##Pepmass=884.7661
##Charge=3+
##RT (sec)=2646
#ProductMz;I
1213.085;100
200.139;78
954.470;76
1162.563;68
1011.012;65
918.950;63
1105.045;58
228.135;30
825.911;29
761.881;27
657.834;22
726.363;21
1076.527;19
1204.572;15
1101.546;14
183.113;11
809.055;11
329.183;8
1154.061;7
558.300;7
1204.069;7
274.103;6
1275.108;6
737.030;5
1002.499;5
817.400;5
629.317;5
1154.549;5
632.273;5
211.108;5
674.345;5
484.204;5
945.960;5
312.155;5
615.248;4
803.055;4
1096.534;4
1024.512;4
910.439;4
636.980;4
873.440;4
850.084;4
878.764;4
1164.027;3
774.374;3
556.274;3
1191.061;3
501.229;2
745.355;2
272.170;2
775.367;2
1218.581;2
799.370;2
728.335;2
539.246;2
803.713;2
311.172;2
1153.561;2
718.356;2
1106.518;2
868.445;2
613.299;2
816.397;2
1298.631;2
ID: NLTDGMLAWQAHGRPMVSESGAAPR - 0.99
Modified residues: none | Chemical formula: C112H178N36O35S2 | Calculated monoisotopic mass: 2651.2697 Da | Precursor error: +2.6 ppm | Bonds covered: 17 of 24 | From protein: Metallo-beta-lactamase rhodanese-like domain protein (FRAAL6737, Q0RB28) | Position in protein: 90-114 | Species: Frankia alni | Neutral mass: 2651.276 Da
Interpreted peaks:
272.17 → y2
558.30 → y6
774.37 → y8
873.44 → y9
1101.55 → y11
629.32 → y12^2
657.83 → y13^2
726.36 → y14^2
761.88 → y15^2
825.91 → y16^2
918.95 → y17^2
954.47 → y18^2
1011.01 → y19^2
1076.53 → y20^2
1105.05 → y21^2
1162.56 → y22^2
775.37 → y22^3
1213.09 → y23^2
809.06 → y23^3
228.14 → b2
329.18 → b3
501.23 → b5
632.27 → b6
745.36 → b7
816.40 → b8
1191.06 → b23^2
817.40 → y16-NH3^2
910.44 → y17-NH3^2
945.96 → y18-NH3^2
1002.50 → y19-NH3^2
1096.53 → y21-NH3^2
1153.56 → y22-H2O^2
1204.07 → y23-H2O^2
1204.57 → y23-NH3^2
211.11 → b2-NH3
311.17 → b3-H2O
312.16 → b3-NH3
484.20 → b5-NH3
615.25 → b6-NH3
728.34 → b7-NH3
799.37 → b8-NH3
200.14 → a2
878.76 → parent-H2O^3
274.10 → internal-TDG

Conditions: In terms of species, the sample is from Frankia alni ACN14a. Enzymatic digestion was performed using trypsin. Mass spectrometer: Q Exactive.